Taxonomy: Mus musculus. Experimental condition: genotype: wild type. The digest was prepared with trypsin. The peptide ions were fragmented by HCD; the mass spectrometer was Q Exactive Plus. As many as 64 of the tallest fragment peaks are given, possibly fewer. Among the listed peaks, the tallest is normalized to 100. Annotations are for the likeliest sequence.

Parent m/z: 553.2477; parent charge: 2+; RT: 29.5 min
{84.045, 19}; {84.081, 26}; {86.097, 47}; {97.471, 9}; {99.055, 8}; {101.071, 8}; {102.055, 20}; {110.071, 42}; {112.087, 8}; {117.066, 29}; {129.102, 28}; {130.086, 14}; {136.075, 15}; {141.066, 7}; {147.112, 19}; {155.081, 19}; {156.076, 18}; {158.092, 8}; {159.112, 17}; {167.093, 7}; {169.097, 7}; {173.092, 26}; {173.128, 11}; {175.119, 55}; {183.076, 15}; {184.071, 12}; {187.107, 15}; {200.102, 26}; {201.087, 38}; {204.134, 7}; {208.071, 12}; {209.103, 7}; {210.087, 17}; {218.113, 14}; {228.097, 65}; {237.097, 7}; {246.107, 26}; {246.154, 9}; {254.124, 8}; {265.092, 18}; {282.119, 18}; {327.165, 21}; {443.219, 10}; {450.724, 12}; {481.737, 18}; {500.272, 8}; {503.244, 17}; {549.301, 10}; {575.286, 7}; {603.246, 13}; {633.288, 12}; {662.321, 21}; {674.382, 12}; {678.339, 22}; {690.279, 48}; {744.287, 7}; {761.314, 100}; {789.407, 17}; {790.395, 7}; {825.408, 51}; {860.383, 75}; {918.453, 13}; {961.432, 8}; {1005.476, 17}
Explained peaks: [(761.314, "y6+"), (860.383, "y7+"), (228.097, "b2-H2O+"), (175.119, "y1+"), (690.279, "y5+"), (110.071, "immonium H"), (117.066, "a1+"), (246.107, "b2+"), (327.165, "b3-H2O+"), (503.244, "b5+"), (218.113, "a2+"), (603.246, "y4+"), (443.219, "y3+"), (961.432, "y8+"), (158.092, "y1-NH3+"), (112.087, "immonium R-NH3"), (744.287, "y6-NH3+")]
First choice: [+57.0215]-STVASC[+57.0215]MHR, 90%
Modifications: carbamidomethylation on the N-terminus and carbamidomethylation on C6; Molecular formula: C42H72N16O15S2; Error: +0.4 ppm; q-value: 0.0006; Taxon: Mus musculus; Measured neutral mass: 1104.481 Da; Order not fixed by the main ion series: M7-H8